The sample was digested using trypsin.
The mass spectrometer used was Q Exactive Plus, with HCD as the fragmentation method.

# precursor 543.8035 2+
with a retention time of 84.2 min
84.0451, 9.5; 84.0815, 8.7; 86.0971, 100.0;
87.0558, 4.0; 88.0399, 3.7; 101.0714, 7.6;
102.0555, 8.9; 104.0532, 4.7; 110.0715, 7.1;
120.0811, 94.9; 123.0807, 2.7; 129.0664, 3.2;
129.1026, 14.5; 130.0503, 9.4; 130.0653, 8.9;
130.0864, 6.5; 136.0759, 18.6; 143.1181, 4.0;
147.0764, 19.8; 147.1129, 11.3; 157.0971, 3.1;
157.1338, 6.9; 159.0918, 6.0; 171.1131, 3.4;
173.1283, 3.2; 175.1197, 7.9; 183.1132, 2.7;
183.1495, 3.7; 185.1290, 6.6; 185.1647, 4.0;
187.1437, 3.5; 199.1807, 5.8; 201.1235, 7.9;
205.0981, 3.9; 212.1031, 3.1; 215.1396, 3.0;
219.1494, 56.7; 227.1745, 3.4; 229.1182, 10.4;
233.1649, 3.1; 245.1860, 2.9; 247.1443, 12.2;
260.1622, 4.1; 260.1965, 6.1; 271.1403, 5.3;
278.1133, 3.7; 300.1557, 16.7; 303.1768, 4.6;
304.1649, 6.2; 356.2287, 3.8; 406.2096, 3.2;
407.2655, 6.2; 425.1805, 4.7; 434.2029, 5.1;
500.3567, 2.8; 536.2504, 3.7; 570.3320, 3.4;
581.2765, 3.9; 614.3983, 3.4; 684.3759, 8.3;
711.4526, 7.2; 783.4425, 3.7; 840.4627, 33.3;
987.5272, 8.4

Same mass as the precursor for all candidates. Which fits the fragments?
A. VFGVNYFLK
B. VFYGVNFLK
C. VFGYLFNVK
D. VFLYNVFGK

The answer is A. Matches among the b and y ions: 10 for A, 6 for B, 6 for C and 4 for D.

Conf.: 99%
Interpreted peaks:
  147.1129 y1
  260.1965 y2
  407.2655 y3
  570.3320 y4
  684.3759 y5
  783.4425 y6
  840.4627 y7
  987.5272 y8
  247.1443 b2
  304.1649 b3
  129.1026 y1-H2O
  130.0864 y1-NH3
  219.1494 a2
  157.0971 int(GV)
  205.0981 int(FG)
  271.1403 int(GVN)
  278.1133 int(NY)
  425.1805 int(NYF)
  434.2029 int(GVNY)
  84.0815 imm K-NH3
  86.0971 imm L/I
  87.0558 imm N
  120.0811 imm F
  136.0759 imm Y